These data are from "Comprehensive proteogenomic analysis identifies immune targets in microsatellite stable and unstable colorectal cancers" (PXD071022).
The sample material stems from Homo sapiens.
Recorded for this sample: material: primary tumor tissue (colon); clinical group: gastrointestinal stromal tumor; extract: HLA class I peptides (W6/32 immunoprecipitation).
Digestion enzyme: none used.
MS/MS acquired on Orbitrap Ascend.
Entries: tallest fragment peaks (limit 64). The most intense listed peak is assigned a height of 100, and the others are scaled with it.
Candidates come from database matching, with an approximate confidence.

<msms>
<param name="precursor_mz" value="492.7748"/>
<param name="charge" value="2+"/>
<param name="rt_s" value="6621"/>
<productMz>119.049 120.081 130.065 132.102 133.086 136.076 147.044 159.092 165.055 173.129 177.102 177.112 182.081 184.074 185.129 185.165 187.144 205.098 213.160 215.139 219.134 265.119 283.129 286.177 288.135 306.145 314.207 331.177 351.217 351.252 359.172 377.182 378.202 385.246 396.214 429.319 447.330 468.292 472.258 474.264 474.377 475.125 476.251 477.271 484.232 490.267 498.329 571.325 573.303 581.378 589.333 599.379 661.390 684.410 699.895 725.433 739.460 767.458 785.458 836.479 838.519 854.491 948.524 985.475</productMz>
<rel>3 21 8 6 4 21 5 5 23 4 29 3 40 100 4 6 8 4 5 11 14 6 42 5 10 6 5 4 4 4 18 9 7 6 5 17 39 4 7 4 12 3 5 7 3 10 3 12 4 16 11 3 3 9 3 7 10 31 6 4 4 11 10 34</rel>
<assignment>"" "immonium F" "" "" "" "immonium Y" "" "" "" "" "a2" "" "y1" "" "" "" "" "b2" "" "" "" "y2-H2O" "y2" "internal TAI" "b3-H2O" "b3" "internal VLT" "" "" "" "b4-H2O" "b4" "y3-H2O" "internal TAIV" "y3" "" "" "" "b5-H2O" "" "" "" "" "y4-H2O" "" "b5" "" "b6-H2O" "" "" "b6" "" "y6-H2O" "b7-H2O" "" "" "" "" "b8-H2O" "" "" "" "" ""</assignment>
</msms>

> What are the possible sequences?
GFTAIVLTY (99%)

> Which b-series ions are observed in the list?
b2, b3, b4, b5 and b6.

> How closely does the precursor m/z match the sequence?
The error is +2.3 ppm relative to the theoretical m/z of 492.7737.

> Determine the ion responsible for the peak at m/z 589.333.
Peak m/z 589.333 -> b6: the first 6 residues (GFTAIV), charge 1+.